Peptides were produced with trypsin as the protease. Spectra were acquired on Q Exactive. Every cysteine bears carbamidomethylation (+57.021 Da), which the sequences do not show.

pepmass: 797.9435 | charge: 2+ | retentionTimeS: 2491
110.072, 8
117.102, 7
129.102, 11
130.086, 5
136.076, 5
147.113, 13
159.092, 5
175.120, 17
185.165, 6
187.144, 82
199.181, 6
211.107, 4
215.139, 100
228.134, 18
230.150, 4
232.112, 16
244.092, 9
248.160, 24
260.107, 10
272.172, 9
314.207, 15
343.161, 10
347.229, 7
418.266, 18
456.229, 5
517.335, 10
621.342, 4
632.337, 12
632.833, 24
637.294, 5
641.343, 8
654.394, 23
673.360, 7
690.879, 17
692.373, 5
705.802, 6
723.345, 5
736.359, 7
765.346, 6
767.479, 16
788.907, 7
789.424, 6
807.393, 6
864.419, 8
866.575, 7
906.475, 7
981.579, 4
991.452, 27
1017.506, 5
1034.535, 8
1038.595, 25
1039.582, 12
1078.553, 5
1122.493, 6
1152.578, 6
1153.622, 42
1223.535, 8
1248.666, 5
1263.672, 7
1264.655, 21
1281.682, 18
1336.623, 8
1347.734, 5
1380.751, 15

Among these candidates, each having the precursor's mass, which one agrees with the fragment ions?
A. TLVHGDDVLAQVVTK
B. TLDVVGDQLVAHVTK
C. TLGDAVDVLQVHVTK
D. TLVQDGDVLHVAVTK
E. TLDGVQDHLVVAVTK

Chosen: D (TLVQDGDVLHVAVTK).

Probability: 99%
Annotation:
147.11 y1
248.16 y2
347.23 y3
418.27 y4
517.34 y5
654.39 y6
767.48 y7
981.58 y9
1038.60 y10
1153.62 y11
1281.68 y12
641.34 y12 2+
1380.75 y13
690.88 y13 2+
215.14 b2
314.21 b3
1078.55 b10
1248.67 b12
1347.73 b13
129.10 y1-H2O
130.09 y1-NH3
230.15 y2-H2O
1263.67 y12-H2O
1264.66 y12-NH3
632.34 y12-H2O 2+
632.83 y12-NH3 2+
187.14 a2
789.42 precursor-NH3 2+
228.13 internal VQ
244.09 internal QD
343.16 internal VQD
110.07 H immonium